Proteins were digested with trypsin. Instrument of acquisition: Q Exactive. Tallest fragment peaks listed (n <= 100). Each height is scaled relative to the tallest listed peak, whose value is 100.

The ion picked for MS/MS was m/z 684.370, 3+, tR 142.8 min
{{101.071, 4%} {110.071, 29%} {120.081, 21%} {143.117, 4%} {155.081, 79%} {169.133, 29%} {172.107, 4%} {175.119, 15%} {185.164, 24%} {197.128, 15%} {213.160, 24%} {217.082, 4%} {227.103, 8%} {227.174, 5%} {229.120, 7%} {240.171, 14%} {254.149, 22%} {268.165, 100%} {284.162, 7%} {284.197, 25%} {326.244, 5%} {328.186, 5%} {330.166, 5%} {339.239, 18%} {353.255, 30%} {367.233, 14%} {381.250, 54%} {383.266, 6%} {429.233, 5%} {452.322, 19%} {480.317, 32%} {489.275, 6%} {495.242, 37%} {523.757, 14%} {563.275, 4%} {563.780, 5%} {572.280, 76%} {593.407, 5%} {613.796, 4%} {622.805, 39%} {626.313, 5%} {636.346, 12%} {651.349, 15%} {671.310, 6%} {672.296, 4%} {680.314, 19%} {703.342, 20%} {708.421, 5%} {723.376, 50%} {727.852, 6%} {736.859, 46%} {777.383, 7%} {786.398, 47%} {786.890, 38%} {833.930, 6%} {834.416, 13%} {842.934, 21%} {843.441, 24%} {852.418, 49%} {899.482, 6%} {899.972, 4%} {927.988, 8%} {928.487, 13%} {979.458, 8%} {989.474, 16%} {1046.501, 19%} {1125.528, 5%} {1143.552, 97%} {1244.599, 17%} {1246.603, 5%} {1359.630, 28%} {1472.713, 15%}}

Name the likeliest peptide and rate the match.
VPGLLVIDTPGHESFSNLR
How sure: 99%
Other possibilities: none

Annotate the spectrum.
110.071 = immonium H | 120.081 = immonium F | 155.081 = int. PG | 169.133 = a2 | 175.119 = y1 | 185.164 = int. LV-CO | 197.128 = b2 | 213.160 = int. LV | 217.082 = int. DT | 227.174 = int. LL | 229.120 = int. ID | 254.149 = b3 | 268.165 = int. PGL | 284.197 = int. GLL | 326.244 = int. LLV | 328.186 = int. VID | 330.166 = int. IDT | 339.239 = a4 | 367.233 = b4 | 381.250 = int. PGLL | 383.266 = int. GLLV | 429.233 = int. VIDT | 452.322 = a5 | 480.317 = b5 | 489.275 = y4 | 495.242 = y8²⁺ | 523.757 = y9²⁺ | 563.275 = y10-H2O²⁺ | 563.780 = y10-H2O²⁺ iso1 | 572.280 = y10²⁺ | 613.796 = y11-H2O²⁺ | 622.805 = y11²⁺ | 636.346 = y5 | 651.349 = y18³⁺ | 671.310 = y12-H2O²⁺ | 680.314 = y12²⁺ | 723.376 = y6 | 727.852 = y13-H2O²⁺ | 736.859 = y13²⁺ | 777.383 = y14-H2O²⁺ | 786.398 = y14²⁺ | 833.930 = y15-H2O²⁺ | 834.416 = y7-H2O | 842.934 = y15²⁺ | 843.441 = y15²⁺ iso1 | 852.418 = y7 | 899.482 = y16²⁺ | 927.988 = y17²⁺ | 928.487 = y17²⁺ iso1 | 989.474 = y8 | 1046.501 = y9 | 1143.552 = y10 | 1244.599 = y11 | 1359.630 = y12 | 1472.713 = y13